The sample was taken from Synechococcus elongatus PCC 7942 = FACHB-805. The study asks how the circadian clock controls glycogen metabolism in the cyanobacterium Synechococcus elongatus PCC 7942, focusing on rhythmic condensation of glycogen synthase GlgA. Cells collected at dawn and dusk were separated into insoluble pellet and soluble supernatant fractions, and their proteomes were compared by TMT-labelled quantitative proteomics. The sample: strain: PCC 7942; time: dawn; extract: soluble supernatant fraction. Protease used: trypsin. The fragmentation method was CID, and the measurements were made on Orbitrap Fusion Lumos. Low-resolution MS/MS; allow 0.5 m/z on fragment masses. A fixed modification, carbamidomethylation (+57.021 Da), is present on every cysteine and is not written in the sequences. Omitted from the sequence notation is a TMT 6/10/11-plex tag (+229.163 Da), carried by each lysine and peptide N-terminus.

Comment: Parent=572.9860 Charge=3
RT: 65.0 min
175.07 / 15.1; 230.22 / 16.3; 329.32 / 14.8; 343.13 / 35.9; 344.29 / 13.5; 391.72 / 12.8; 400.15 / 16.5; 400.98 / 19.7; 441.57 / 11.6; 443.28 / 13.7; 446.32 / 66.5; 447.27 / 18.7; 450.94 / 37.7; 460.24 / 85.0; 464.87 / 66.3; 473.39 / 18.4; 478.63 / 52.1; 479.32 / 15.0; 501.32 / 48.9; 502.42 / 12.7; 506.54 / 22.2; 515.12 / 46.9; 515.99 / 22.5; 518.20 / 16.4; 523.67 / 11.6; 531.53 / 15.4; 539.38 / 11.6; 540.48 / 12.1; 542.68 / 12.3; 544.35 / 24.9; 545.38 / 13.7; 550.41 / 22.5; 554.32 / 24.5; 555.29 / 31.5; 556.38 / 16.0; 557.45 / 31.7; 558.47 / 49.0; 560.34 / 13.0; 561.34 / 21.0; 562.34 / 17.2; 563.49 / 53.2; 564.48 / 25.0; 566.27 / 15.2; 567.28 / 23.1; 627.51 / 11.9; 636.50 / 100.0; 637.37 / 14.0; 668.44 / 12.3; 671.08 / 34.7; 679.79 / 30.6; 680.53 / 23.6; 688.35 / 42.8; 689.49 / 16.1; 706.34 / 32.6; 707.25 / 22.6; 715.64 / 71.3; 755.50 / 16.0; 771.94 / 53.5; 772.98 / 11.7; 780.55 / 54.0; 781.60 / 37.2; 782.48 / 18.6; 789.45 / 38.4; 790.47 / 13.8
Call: RLGENETIESALR (0.99)
Monoisotopic mass: 1715.9369 Da; Bonds covered: 8 of 12; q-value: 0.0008; Source protein: Small ribosomal subunit protein bS21 (rpsU, Q31MB5); Position in protein: 5-17; Species: Synechococcus elongatus; Termini: one end was not made by the enzyme
Ions assigned:
- y1, 175.07
- y4, 446.32
- y6, 688.35
- y7, 789.45
- y8++, 460.24
- b4++, 343.13
- b6++, 464.87
- b9++, 636.50
- b10++, 679.79
- b11++, 715.64
- b12++, 771.94
- b3-NH3, 539.38
- b4-NH3, 668.44
- prec-H2O+++, 567.28
- y4 isotope, 447.27
- y6 isotope, 689.49
- y7 isotope, 790.47